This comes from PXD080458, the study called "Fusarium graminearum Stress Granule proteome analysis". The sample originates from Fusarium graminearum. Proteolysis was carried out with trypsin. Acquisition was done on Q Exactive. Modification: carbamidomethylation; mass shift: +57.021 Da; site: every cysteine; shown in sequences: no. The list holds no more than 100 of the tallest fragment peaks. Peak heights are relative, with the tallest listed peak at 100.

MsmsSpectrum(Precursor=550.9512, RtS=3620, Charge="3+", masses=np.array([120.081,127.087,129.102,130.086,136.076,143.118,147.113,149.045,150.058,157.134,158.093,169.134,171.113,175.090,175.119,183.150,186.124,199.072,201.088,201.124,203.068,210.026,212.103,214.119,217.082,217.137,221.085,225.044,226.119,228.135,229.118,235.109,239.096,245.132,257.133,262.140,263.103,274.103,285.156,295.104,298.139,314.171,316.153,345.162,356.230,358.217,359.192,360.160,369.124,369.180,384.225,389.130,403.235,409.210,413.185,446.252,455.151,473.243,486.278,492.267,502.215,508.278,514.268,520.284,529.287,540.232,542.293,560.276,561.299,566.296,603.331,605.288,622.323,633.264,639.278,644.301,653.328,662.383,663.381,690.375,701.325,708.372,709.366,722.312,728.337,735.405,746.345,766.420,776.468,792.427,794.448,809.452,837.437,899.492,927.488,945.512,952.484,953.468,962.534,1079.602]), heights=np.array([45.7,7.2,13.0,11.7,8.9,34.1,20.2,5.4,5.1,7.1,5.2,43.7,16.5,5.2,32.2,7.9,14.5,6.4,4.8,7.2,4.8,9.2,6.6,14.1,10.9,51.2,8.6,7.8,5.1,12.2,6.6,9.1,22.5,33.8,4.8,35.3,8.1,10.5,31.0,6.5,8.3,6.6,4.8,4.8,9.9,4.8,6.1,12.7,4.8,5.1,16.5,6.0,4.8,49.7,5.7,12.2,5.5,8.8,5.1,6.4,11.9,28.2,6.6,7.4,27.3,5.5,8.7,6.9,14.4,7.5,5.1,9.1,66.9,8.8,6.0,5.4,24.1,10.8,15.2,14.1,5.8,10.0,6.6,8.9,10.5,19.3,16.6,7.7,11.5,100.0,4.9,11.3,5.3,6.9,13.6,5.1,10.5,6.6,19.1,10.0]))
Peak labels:
y7+ 792.427
y5+ 622.323
a2+ 217.137
y3+ 409.210
imm(F) 120.081
y2+ 262.140
b2+ 245.132
int(GLN) 285.156
y4+ 508.278
y1+ 147.113
y6+ 735.405
y9+ 962.534
b7+ 746.345
int(GLNV) 384.225
y1-H2O+ 129.102
int(MLD) 360.160
int(GLG) 228.135
y1-NH3+ 130.086
int(SEG) 274.103
b7-H2O+ 728.337
b4+ 473.243
int(LDS-H2O) 298.139
b5+ 560.276
int(DSEG) 389.130
y9-NH3+ 945.512
b3+ 358.217
int(LDS) 316.153
Match: LMLDSEGLGLNVFDK (confident)
Modified residues: none
Elemental formula: C73H119N17O24S
Error: -1.0 ppm
Bonds covered: 13 of 14
Observed mass: 1649.832 Da
Order not shown by the fragments: L1-M2